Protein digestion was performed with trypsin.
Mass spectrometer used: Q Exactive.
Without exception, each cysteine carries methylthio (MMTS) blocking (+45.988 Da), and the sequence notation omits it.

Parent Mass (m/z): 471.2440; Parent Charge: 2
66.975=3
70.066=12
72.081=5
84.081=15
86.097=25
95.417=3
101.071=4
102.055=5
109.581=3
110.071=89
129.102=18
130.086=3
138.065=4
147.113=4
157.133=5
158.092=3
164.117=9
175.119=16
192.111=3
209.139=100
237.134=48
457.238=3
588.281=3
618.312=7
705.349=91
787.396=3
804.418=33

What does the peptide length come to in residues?
8 residues long.

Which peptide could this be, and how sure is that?
1) HVSSELNR: 0.99

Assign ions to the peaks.
  175.12 y(1)
  705.35 y(6)
  804.42 y(7)
  237.13 b(2)
  158.09 y(1)-NH3
  787.40 y(7)-NH3
  209.14 a(2)
  72.08 immonium V
  86.10 immonium L/I
  102.06 immonium E
  110.07 immonium H

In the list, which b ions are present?
b2.

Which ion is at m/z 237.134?
The m/z 237.134 peak is b(2), meaning the first 2 residues (HV), charge 1+.

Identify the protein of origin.
Serine/threonine-protein kinase HAL5 (HAL5, P38970), residues 801 to 808.